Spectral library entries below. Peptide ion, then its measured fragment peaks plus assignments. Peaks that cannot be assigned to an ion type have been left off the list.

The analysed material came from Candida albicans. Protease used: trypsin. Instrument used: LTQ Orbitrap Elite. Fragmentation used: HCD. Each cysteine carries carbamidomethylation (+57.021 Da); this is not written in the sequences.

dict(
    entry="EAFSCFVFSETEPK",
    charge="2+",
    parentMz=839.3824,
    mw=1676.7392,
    x=[1330.607,1243.572,1083.542,936.473,837.404,690.336,474.261,417.178,395.141,355.200,244.167,226.156,201.088,183.078,173.093,147.114,133.044,129.103,120.082,102.056],
    abundance=[11,8,17,19,30,17,10,8,8,10,91,17,30,10,19,23,11,23,100,8],
    assignment=["y11+","y10+","y9+","y8+","y7+","y6+","y4+","b4-H2O+","int. FSC","y3-H2O+","y2+","y2-H2O+","b2+","b2-H2O+","a2+","y1+","immonium C(cam)","y1-H2O+","immonium F","a1+"]
)
Estimated confidence: very high, 99%

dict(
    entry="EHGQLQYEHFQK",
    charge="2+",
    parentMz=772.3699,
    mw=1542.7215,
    x=[1277.635,1260.612,1092.555,985.445,979.466,967.432,962.443,961.461,856.400,851.408,763.367,707.849,699.325,693.336,688.352,675.324,565.280,561.756,559.302,552.752,547.266,452.191,434.181,430.173,422.243,324.131,323.148,306.121,285.136,276.135,275.173,267.110,258.146,257.163,249.100,239.115,186.089,147.114,136.076,130.087,129.103,120.082,110.072,101.072],
    abundance=[35,6,17,8,12,7,10,6,13,17,17,13,6,6,10,11,9,7,27,9,14,15,35,6,23,25,21,21,10,11,16,100,26,15,88,15,9,19,7,8,21,16,79,6],
    assignment=["y10+","y10-NH3+","y8+","b8+","y7+","b8-H2O+","y7-NH3+","y7-H2O+","b7+","y6+","prec-H2O++","y11++","b11++","b6+","y5+","b6-H2O+","b5+","b9++","y4+","b9-H2O++","b5-H2O+","b4+","b4-H2O+","int. YEH","y3+","b3+","int. HGQ","b3-H2O+","int. HF","int. FQ","y2+","b2+","y2-NH3+","y2-H2O+","b2-H2O+","a2+","int. GQ","y1+","immonium Y","y1-NH3+","y1-H2O+","immonium F","immonium H","immonium Q"]
)
Estimated confidence: very high, 99%

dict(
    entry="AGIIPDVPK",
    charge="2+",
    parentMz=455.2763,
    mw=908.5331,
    x=[668.401,555.317,458.264,425.242,343.236,326.172,312.157,278.162,244.167,242.151,226.156,214.156,147.114,130.087,129.103,129.067,101.072],
    abundance=[19,73,4,9,15,6,24,9,100,42,14,7,27,20,33,11,10],
    assignment=["y6+","y5+","y4+","int. IPDV","y3+","int. IPD","int. PDV","y5++","y2+","b3+","y2-H2O+","a3+","y1+","y1-NH3+","y1-H2O+","b2+","a2+"]
)
Estimated confidence: very high, 99%

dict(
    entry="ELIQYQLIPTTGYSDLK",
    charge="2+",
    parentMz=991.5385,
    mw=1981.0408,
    x=[1591.819,1590.806,1498.762,1207.647,1094.585,981.494,783.390,682.344,647.348,629.336,462.258,356.220,355.236,243.135,215.140,147.114,136.077,130.087,129.103,101.072],
    abundance=[10,9,9,11,21,100,10,11,10,9,10,11,9,39,34,31,27,15,45,20],
    assignment=["b14-NH3+ 13C","b14-NH3+","y13+","y11+","y10+","y9+","y7+","y6+","b5+","b5-H2O+","y4+","b3+","int. LIQ","b2+","a2+","y1+","immonium Y","y1-NH3+","y1-H2O+","immonium Q"]
)
Estimated confidence: high, 90%

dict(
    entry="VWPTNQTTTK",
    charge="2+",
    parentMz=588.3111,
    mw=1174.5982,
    x=[890.463,793.412,581.273,445.735,344.156,286.159,258.163,248.162,159.093,147.114,130.087,129.103,101.072],
    abundance=[100,25,11,33,13,25,49,11,28,68,23,86,20],
    assignment=["y8+","y7+","b5-NH3+","y8++","int. TNQ","b2+","a2+","y2+","immonium W","y1+","y1-NH3+","y1-H2O+","immonium Q"]
)
Estimated confidence: very high, 99%

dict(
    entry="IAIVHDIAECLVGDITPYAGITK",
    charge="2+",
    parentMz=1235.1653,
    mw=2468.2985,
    x=[1935.990,1707.851,1636.797,1619.800,1507.756,1506.741,1335.709,1334.697,1226.632,1135.610,1123.566,1122.556,1037.521,1037.015,963.541,962.527,850.469,833.497,762.455,749.428,649.370,534.344,502.269,489.308,418.268,389.185,352.165,332.163,298.214,261.124,253.094,248.162,237.136,233.130,230.151,185.130,147.113,136.077,129.103,110.072],
    abundance=[20,21,25,21,22,19,34,29,28,19,21,16,31,16,40,23,32,26,41,100,74,24,21,17,30,22,23,23,69,20,24,40,19,26,17,46,24,48,28,37],
    assignment=["y18+","y16+","y15+","y15-NH3+","y14+","b14+","b12+ 13C","b12+","prec-NH3++","y11+","b10+ 13C","b10+","y19++ 13C","y19++","y9+","b9+","y8+","b8+","b7+","y7+","b6+","b5+","int. PYAGI","y5+","y4+","int. PYAG","int. VHD","int. PYA","b3+","int. PY","int. HD","y2+","int. VH","int. PY-CO","y2-H2O+","b2+","y1+","immonium Y","y1-H2O+","immonium H"]
)
Estimated confidence: very high, 99%